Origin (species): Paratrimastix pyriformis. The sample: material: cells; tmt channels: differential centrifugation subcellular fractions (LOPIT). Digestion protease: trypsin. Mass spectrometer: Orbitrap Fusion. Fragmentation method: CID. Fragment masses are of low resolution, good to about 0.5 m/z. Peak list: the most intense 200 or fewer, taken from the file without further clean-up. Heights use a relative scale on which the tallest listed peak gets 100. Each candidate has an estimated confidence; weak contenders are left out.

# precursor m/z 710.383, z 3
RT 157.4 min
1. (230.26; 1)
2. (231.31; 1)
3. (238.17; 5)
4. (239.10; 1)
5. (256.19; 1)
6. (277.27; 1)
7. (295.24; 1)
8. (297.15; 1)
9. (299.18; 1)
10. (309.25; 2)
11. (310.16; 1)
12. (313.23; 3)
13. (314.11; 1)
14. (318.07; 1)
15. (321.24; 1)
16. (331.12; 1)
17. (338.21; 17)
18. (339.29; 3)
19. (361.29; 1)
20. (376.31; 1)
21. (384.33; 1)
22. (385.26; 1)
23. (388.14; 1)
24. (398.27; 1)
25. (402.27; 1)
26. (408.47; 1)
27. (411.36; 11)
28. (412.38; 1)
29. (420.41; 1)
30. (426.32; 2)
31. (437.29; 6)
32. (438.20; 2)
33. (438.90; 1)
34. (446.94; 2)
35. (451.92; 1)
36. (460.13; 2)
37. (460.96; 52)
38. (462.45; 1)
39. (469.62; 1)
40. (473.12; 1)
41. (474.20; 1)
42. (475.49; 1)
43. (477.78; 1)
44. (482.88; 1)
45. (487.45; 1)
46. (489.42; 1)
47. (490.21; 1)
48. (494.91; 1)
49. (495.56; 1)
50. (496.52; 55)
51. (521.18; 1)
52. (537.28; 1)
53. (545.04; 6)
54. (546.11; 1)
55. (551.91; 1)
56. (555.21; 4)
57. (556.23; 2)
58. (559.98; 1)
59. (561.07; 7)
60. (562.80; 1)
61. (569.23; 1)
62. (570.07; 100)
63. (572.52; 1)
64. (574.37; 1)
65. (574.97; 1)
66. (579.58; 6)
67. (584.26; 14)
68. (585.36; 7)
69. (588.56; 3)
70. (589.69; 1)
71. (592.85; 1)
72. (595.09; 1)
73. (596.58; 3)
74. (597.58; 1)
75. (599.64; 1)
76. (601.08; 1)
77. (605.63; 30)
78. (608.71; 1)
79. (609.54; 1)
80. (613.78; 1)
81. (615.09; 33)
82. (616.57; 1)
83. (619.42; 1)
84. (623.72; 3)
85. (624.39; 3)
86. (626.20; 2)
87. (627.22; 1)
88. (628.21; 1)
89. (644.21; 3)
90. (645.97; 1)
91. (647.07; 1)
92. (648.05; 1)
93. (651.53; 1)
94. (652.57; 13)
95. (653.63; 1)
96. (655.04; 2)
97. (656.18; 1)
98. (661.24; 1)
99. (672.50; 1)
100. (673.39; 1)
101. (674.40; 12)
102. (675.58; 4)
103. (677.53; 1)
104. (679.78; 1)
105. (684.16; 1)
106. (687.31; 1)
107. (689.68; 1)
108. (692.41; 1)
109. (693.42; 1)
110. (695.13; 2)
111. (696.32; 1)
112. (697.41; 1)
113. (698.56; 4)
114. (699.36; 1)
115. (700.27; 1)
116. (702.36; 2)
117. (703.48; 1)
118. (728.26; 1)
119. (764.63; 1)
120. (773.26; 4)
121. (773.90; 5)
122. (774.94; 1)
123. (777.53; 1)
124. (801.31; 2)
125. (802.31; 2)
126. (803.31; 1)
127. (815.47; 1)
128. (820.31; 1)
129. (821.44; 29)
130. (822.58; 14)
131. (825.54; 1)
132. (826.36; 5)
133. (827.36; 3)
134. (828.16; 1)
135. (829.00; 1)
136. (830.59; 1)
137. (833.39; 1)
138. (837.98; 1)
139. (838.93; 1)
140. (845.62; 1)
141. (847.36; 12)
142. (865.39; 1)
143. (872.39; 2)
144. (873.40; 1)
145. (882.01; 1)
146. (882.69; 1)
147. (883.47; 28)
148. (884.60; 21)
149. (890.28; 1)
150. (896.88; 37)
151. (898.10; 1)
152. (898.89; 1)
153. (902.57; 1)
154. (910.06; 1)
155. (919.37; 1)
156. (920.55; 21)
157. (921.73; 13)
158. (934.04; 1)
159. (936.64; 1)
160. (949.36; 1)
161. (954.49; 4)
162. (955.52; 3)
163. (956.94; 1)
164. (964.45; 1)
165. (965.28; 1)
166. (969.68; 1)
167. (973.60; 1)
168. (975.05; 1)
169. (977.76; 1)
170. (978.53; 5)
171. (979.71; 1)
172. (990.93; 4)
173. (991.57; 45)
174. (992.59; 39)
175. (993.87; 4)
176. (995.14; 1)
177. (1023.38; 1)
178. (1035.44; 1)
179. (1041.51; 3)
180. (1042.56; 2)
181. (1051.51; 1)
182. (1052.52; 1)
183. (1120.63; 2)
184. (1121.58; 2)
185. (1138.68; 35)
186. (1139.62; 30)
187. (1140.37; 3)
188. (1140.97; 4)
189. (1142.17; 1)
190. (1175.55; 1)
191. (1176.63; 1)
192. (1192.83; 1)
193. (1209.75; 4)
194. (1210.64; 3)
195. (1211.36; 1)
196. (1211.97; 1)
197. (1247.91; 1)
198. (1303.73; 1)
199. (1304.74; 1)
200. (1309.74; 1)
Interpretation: [+229.1629]-MLAEFVAPSAGLEFVYR (near certain, 99%)
PTMs: a TMT 6/10/11-plex tag on the N-terminus
Chemical formula: C97[13C]4H154N21[15N]O26S
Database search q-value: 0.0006
Taxon: Paratrimastix pyriformis
Observed mass: 2128.127 Da
Residues whose order the peaks leave open: M1-E4, L12-E13, Y16-R17
What each peak is:
- y2, 338.21
- y3, 437.29
- y4, 584.26
- y6, 826.36
- y7, 883.47
- y8, 954.49
- y9, 1041.51
- y10, 1138.68
- y10 2+, 570.07
- y11, 1209.75
- y11 2+, 605.63
- b4, 674.40
- b5, 821.44
- b5 2+, 411.36
- b6, 920.55
- b6 2+, 460.96
- b7, 991.57
- b7 2+, 496.52
- b8 2+, 545.04
- b9 2+, 588.56
- b11 2+, 652.57
- b14 2+, 847.36
- b15 2+, 896.88
- b10-H2O 2+, 615.09
- y3 isotope, 438.20
- y4 isotope, 585.36
- b4 isotope, 675.58
- b5 isotope, 822.58
- y6 isotope, 827.36
- b6 isotope, 921.73
- y8 isotope, 955.52
- y9 isotope, 1042.56
- y10 isotope, 1139.62
- y11 isotope, 1210.64